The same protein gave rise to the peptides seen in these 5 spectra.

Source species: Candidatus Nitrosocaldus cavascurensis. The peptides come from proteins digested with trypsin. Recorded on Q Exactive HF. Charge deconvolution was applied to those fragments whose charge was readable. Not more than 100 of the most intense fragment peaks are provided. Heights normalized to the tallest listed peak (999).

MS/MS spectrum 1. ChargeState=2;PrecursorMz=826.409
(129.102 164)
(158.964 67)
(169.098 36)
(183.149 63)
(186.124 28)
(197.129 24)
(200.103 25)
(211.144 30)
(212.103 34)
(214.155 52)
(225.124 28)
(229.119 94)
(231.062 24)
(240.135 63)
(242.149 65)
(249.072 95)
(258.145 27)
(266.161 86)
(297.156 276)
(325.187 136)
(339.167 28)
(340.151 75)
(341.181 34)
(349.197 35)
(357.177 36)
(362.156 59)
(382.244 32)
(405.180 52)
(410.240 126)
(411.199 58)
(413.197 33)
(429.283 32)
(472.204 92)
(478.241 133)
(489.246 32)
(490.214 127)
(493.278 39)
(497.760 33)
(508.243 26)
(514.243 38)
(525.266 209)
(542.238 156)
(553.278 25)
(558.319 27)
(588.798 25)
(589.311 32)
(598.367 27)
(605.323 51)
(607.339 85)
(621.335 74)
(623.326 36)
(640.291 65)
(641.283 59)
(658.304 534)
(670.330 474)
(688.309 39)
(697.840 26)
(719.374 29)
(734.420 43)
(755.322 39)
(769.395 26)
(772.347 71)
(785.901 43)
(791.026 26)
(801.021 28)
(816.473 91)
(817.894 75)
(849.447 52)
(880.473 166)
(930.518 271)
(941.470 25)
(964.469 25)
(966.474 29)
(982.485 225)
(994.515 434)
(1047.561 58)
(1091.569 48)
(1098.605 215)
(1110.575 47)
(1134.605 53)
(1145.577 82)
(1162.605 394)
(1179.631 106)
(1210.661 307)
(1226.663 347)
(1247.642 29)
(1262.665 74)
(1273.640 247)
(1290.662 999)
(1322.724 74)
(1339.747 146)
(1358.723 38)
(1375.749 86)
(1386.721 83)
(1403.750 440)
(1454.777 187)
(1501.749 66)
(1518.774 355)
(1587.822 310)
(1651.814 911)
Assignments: b_11 at 1290.66; precursor at 1651.81; y_6 at 658.30; b_5 at 670.33; b_12 at 1403.75; b_8 at 994.52; b_10 at 1162.61; b_13 at 1518.77; b_11-CH4SO at 1226.66; internal-PAQ at 297.16; b_8-CH4SO at 930.52; b_11-NH3 at 1273.64; y_9 at 982.49; b_10-CH4SO at 1098.61; internal-PAQLD at 525.27; b_13-CH4SO at 1454.78; b_7 at 880.47; b_4 at 542.24; b_12-CH4SO at 1339.75; internal-PIN at 325.19; b_4-CH4SO at 478.24; y_4 at 490.21; internal-PAQL at 410.24; y_2 at 249.07; internal-LD at 229.12; y_4-H2O at 472.20; b_7-CH4SO at 816.47; internal-HK at 266.16; a_12 at 1375.75; b_12-NH3 at 1386.72; b_10-NH3 at 1145.58; precursor-NH3++ at 817.89; internal-PINPAQ at 621.34; a_11 at 1262.67; y_7 at 772.35; b_13-NH3 at 1501.75; internal-QL at 242.15; y_6-H2O at 640.29; b_2-H2O at 240.14; internal-PI-CO at 183.15; y_6-NH3 at 641.28; y_3 at 362.16; internal-NPAQ at 411.20; a_10 at 1134.61; b_3 at 405.18; internal-QL-CO at 214.16; b_9 at 1091.57; y_10 at 1110.58; internal-PINPA at 493.28; y_7-NH3 at 755.32; a_4 at 514.24; internal-PA at 169.10; internal-QLD at 357.18; b_3-CH4SO at 341.18; internal-NP at 212.10; b_8++ at 497.76; internal-M[+15.9949]HK at 413.20; b_8-NH3++ at 489.25; internal-PI at 211.14; y_11 at 1247.64; b_2 at 258.15; y_12++ at 697.84; internal-AQ at 200.10; y_9-H2O at 964.47; y_2-H2O at 231.06
Best candidate: KEM[+15.9949]HKPINPAQLDD 0.99

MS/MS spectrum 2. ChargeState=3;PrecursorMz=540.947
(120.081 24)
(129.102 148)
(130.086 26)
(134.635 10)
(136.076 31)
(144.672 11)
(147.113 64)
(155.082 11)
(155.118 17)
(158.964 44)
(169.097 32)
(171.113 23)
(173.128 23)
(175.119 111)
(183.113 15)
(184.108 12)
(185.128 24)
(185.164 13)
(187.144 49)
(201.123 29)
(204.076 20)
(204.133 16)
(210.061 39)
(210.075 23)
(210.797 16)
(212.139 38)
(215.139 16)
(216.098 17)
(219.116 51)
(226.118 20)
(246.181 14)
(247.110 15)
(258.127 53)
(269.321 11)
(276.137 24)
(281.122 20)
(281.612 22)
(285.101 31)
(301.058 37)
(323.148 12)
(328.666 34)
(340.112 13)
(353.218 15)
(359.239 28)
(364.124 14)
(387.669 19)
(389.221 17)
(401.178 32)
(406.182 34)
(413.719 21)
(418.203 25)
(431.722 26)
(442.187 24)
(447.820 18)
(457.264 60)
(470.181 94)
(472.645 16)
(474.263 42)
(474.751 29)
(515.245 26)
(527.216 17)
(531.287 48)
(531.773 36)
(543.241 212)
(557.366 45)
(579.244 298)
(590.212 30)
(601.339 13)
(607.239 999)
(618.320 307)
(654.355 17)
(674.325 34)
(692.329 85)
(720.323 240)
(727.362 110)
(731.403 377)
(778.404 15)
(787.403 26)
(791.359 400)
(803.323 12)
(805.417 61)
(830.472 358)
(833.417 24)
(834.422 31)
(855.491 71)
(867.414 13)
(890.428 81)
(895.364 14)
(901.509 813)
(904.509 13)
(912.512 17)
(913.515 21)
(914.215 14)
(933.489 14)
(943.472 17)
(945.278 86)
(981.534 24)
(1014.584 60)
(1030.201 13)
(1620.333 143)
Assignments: b_5 at 607.24; y_8 at 901.51; b_7 at 791.36; y_6 at 731.40; y_7 at 830.47; y_5 at 618.32; a_5 at 579.24; b_6 at 720.32; b_5-CH4SO at 543.24; y_1 at 175.12; b_7-CH4SO at 727.36; b_4 at 470.18; a_6 at 692.33; b_8 at 890.43; y_9 at 1014.58; y_4 at 531.29; b_4-CH4SO at 406.18; y_3-NH3 at 401.18; b_2 at 285.10; b_5-NH3 at 590.21; internal-LS at 201.12; y_3 at 418.20; internal-IA at 185.13; a_4 at 442.19; internal-LS-CO at 173.13; internal-AV at 171.11; b_7-NH3++ at 387.67; internal-LS-H2O at 183.11; internal-ANH at 323.15
Best candidate: HM[+15.9949]ANHIAVLSLNER 0.99

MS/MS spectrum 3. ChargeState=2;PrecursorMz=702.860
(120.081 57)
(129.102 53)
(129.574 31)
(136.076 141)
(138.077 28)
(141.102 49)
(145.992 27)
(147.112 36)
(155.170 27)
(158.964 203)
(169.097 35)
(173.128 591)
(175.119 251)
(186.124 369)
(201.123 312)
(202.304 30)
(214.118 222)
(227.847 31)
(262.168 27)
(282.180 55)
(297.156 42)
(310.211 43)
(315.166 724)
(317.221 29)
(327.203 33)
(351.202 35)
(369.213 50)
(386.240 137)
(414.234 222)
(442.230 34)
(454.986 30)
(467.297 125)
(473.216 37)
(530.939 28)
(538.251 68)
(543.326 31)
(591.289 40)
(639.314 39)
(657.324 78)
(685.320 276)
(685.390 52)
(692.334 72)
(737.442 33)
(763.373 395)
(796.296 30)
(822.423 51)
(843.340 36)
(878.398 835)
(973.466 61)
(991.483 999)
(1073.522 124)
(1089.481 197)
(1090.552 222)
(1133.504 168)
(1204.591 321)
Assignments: y_8 at 991.48; y_7 at 878.40; b_3 at 315.17; a_2 at 173.13; y_6 at 763.37; internal-NV-CO at 186.12; y_10 at 1204.59; b_2 at 201.12; y_1 at 175.12; y_9 at 1090.55; b_4 at 414.23; internal-NV at 214.12; a_4 at 386.24; y_9-NH3 at 1073.52; y_5 at 692.33; y_8-H2O at 973.47; b_3-H2O at 297.16; y_4 at 591.29; y_3-NH3 at 473.22; internal-NVID at 442.23; internal-INV at 327.20
Best candidate: SINVIDATTWER 0.99

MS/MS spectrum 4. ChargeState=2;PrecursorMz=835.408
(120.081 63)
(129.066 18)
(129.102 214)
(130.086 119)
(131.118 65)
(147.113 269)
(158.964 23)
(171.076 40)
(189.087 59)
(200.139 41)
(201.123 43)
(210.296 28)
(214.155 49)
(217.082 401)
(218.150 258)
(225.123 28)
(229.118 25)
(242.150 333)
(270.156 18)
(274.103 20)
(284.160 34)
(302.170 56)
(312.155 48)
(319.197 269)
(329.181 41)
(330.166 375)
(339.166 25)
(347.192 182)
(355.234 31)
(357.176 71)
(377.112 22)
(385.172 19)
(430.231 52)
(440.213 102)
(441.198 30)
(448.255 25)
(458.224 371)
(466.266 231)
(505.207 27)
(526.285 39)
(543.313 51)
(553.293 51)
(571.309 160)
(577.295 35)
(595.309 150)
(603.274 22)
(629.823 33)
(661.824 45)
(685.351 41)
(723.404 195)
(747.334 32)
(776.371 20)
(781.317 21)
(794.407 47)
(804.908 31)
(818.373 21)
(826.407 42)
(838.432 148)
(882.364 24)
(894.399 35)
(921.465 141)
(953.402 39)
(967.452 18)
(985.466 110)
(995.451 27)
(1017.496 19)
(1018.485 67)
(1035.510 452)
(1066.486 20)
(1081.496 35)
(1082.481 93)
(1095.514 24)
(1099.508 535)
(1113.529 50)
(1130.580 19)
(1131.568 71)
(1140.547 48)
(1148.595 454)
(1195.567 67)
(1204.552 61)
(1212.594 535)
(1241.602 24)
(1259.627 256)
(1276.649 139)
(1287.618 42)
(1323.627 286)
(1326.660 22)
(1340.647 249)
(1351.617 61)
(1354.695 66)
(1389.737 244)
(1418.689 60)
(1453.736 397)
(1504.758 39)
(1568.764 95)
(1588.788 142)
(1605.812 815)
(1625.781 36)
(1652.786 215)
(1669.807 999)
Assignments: precursor at 1669.81; y_10 at 1212.59; y_9 at 1099.51; y_10-CH4SO at 1148.60; y_9-CH4SO at 1035.51; b_2 at 217.08; y_12 at 1453.74; b_3 at 330.17; b_4 at 458.22; internal-LQ at 242.15; y_11-NH3 at 1323.63; y_1 at 147.11; y_3 at 319.20; y_2 at 218.15; y_11 at 1340.65; y_12-CH4SO at 1389.74; y_4 at 466.27; y_1-H2O at 129.10; y_6 at 723.40; b_5 at 571.31; y_5 at 595.31; y_7 at 838.43; y_8-CH4SO at 921.47; y_11-CH4SO at 1276.65; y_1-NH3 at 130.09; y_8 at 985.47; b_4-H2O at 440.21; y_13 at 1568.76; y_9-NH3 at 1082.48; internal-DLQ at 357.18; y_10-NH3 at 1195.57; Imm-F at 120.08; b_11 at 1351.62; b_10 at 1204.55; a_2 at 189.09; a_3 at 302.17; a_4 at 430.23; b_5-H2O at 553.29; a_5 at 543.31; internal-LQ-CO at 214.16; b_3-H2O at 312.16; b_10-CH4SO at 1140.55; y_11-H2O++ at 661.82; y_2-NH3 at 201.12; b_11-CH4SO at 1287.62; precursor-H2O++ at 826.41; y_2-H2O at 200.14; b_6 at 685.35; y_13-CH4SO at 1504.76; y_5-H2O at 577.30; y_9-H2O at 1081.50; internal-LQL at 355.23; b_4-NH3 at 441.20; internal-NM[+15.9949]DK at 505.21; internal-DL at 229.12; y_4-H2O at 448.26; internal-NM[+15.9949]D at 377.11; y_13-NH3++ at 776.37; y_8-H2O at 967.45
Best candidate: TDLQLNM[+15.9949]DKEFTAK 0.99

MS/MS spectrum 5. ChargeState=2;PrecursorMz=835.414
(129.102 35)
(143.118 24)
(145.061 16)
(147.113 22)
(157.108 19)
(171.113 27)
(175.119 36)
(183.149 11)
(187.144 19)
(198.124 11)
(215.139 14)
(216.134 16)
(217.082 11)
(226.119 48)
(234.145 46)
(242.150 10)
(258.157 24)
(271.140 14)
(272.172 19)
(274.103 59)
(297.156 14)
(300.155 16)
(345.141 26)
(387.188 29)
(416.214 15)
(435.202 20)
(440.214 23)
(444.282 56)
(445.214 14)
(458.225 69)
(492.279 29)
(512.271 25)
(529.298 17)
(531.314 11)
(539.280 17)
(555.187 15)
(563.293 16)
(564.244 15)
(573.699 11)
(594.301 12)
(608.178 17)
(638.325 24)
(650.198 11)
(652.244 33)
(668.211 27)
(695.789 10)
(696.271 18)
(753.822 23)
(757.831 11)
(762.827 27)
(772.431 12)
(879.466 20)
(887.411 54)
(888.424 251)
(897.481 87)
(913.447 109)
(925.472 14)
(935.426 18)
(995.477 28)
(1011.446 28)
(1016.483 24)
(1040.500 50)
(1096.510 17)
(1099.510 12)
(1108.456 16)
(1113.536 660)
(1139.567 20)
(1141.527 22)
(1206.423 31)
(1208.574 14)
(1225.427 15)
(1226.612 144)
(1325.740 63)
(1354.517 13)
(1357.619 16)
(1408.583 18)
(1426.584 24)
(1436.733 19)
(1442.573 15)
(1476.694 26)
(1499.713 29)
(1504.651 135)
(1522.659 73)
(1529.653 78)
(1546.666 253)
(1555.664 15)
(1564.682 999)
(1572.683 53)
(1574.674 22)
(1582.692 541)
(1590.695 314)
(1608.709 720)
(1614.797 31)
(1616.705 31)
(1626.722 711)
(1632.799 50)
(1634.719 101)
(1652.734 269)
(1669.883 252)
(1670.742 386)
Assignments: y_9 at 1113.54; y_7 at 888.42; y_10 at 1226.61; y_1 at 175.12; y_13 at 1499.71; b_2 at 171.11; y_8 at 1016.48; a_2 at 143.12; y_3 at 435.20; y_1-H2O at 157.11; y_2 at 272.17; b_6-H2O at 539.28; y_9-NH3 at 1096.51; y_4 at 564.24; b_4-H2O at 297.16
Best candidate: AVSGELPQPQVEM[+31.9898]PR 0.90

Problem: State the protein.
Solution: YNCE-like beta-propeller domain-containing protein (NCAV_0415, A0A2K5APS5).

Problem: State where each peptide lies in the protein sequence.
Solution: AVSGELPQPQVEMPR (154-168), TDLQLNMDKEFTAK (212-225), SINVIDATTWER (340-351), HMANHIAVLSLNER (476-489), KEMHKPINPAQLDD (490-503).

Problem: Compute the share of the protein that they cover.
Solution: Of the 716 residues in the protein, the peptides cover 69, or 10%.